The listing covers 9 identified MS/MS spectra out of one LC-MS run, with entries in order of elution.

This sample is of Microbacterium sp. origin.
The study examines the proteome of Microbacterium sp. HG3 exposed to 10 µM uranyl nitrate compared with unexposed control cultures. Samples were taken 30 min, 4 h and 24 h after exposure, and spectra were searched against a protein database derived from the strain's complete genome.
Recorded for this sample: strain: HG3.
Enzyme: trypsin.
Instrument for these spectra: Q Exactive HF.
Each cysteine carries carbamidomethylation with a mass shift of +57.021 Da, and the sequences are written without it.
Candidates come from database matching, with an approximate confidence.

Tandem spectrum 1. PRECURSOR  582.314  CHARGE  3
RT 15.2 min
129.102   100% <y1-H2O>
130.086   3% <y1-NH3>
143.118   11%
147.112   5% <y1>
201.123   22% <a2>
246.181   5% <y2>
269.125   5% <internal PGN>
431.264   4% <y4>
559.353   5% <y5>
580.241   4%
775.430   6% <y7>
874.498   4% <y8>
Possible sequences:
1. DIKPGNVM[+15.9949]VTDKGQVK (prob. 0.90)
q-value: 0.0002

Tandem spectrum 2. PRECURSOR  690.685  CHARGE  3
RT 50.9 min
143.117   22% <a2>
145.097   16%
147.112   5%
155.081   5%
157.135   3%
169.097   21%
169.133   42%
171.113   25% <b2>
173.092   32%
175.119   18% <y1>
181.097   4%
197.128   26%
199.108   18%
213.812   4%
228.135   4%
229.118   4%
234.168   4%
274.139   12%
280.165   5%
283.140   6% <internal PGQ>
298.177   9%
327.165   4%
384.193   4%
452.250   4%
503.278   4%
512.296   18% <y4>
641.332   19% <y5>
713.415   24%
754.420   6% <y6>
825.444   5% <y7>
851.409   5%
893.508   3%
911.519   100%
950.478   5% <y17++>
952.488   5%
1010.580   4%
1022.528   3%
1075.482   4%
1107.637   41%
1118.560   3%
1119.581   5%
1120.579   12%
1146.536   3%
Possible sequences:
1. VAPGQTGREAYDALESHLR (prob. 0.90)
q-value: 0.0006

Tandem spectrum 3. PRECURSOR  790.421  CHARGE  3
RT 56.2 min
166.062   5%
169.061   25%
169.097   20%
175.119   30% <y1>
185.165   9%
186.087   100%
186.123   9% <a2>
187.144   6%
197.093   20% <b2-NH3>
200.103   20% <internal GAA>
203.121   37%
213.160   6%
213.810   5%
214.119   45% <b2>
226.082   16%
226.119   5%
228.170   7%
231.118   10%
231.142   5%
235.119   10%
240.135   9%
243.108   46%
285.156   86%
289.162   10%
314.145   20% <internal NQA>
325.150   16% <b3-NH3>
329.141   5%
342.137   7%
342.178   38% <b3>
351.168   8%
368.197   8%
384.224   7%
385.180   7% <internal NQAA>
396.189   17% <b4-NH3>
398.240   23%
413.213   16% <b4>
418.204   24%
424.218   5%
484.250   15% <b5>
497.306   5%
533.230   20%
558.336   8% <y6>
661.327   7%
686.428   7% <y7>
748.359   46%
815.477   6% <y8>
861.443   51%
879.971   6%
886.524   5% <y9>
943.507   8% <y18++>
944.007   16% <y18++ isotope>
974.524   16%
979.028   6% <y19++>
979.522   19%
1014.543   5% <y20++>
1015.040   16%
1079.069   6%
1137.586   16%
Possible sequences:
1. VNQAAQEATAIRTEAEKGAAALR (prob. 0.90)
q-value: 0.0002

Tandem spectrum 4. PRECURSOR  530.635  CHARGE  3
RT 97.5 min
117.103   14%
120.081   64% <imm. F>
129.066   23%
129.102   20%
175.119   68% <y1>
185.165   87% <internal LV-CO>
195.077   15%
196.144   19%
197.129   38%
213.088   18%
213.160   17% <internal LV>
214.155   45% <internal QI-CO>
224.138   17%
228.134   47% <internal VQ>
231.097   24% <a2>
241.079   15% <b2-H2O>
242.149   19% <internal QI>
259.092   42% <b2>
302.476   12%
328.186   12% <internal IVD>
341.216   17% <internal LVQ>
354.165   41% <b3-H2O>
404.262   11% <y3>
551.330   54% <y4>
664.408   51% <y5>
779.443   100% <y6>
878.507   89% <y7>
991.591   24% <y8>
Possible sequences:
1. EELVQIVDLFTKR (prob. 0.99)
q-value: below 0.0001

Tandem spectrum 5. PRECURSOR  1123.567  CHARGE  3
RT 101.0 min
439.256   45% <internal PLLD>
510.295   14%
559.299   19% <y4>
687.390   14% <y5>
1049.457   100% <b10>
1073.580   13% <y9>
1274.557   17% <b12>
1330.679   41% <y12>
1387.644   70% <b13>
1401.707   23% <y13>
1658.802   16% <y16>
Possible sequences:
1. [+42.0106]-STPEHSGPDVPQLPLLDAAAADAATDVKPTWR (prob. 0.90)
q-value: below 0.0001

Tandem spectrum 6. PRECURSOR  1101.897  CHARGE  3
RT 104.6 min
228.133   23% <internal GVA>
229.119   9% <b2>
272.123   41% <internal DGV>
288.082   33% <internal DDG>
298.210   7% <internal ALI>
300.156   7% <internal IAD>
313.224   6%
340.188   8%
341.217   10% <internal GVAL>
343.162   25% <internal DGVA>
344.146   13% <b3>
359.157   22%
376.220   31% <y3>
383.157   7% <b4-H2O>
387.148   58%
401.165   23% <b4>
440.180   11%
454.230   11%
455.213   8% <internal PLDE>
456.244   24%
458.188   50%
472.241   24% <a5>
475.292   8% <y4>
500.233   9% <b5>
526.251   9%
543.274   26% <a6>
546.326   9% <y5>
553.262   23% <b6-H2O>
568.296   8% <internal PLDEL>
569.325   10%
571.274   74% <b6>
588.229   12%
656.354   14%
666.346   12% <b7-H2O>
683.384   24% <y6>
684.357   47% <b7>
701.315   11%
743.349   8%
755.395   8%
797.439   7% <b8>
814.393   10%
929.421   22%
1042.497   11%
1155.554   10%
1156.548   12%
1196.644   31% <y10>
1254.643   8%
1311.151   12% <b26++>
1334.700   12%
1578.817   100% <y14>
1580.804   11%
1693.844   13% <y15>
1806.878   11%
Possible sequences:
1. IDDGVALIADGADSAILDGPLDELRDHAVTQK (prob. 0.90)
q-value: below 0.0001

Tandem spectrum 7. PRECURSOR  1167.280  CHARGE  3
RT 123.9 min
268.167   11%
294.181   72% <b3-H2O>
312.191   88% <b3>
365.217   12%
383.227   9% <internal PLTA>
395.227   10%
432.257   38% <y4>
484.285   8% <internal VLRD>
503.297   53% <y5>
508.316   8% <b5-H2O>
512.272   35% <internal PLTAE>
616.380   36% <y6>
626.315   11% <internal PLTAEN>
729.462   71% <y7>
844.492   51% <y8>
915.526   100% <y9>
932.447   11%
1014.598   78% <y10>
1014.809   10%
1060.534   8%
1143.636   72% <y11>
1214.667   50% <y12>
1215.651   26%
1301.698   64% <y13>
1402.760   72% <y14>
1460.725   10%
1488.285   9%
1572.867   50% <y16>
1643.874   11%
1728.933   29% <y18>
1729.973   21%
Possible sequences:
1. ITPLTAENGEFVLRDDGVGLTSAEVADLLATVGR (prob. 0.90)
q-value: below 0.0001

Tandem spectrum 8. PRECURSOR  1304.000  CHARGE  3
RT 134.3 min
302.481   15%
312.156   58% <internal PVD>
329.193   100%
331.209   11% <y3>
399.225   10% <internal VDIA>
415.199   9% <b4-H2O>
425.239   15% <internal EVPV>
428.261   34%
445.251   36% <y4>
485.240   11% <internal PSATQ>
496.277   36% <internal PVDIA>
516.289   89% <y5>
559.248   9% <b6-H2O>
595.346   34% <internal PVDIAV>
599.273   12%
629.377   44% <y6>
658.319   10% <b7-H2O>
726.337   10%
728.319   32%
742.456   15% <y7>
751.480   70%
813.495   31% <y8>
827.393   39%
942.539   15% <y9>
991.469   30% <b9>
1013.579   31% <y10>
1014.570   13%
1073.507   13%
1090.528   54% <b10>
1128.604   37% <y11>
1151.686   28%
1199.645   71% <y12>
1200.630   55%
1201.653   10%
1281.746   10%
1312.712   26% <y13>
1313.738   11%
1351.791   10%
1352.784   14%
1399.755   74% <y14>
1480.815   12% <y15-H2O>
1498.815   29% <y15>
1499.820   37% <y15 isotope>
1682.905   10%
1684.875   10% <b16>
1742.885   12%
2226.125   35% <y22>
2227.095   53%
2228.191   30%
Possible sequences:
1. FVEGGSVWEVPVDIAVPSATQNEVSLADAEALIANGVR (prob. 0.90)
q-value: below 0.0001

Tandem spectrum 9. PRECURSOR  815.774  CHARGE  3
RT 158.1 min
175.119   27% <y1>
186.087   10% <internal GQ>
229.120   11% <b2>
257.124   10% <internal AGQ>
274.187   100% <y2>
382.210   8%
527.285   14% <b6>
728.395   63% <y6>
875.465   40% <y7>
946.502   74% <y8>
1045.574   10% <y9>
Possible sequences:
1. LDVAGAIIDYIAGQVAFPEIDVR (prob. 0.90)
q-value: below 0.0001